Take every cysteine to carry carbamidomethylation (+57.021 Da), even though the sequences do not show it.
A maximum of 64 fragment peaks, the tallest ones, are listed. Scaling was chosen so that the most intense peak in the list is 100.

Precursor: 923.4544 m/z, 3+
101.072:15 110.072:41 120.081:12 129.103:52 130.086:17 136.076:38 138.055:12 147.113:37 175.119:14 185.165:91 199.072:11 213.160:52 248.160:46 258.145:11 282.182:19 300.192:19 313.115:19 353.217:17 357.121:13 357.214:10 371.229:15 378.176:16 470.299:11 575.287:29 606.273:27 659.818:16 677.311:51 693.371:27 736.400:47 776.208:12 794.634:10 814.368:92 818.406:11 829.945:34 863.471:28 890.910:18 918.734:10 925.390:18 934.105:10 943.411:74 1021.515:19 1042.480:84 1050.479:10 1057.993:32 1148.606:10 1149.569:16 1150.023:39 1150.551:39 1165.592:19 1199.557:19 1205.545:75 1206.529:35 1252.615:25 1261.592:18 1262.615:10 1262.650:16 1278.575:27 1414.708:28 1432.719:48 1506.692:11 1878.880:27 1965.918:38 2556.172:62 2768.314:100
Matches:
* VLSAVGQHNDQLSTLYVEHANDETK: 0.99
Calculated monoisotopic mass: 2767.3413 Da
Mass error: +0.0 ppm
Intensity explained: 57%
Bond coverage: 16 of 24
Source protein: Phosphoinositide-binding protein, putative (Tb09.211.4240, Q38D86)
Position in protein: 252-276
Taxon: Trypanosoma brucei
Stretches of unproven order: V1-L2, G6-D10, S13-T14, N21-E23
Assignments: 101.072 is Q immonium | 110.072 is H immonium | 129.103 is y1-H2O | 130.086 is y1-NH3 | 136.076 is Y immonium | 147.113 is y1 | 185.165 is a2 | 213.160 is b2 | 248.160 is y2 | 258.145 is internal-SAV | 282.182 is b3-H2O | 300.192 is b3 | 353.217 is b4-H2O | 371.229 is b4 | 470.299 is b5 | 575.287 is b11++ | 606.273 is y5 | 659.818 is y11++ | 677.311 is y6 | 814.368 is y7 | 943.411 is y8 | 1021.515 is b10 | 1042.480 is y9 | 1149.569 is b11 | 1150.023 is y20++ | 1199.557 is y21++ | 1205.545 is y10 | 1262.650 is b12 | 1432.719 is b14-H2O

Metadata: The sample was prepared from Trypanosoma brucei. Experimental condition: material: cells; time: bloodstream form. The proteins underwent trypsin digestion. For these measurements the instrument was Q Exactive. Multiply charged fragments may be listed at their singly charged m/z, since the data were charge-deconvoluted.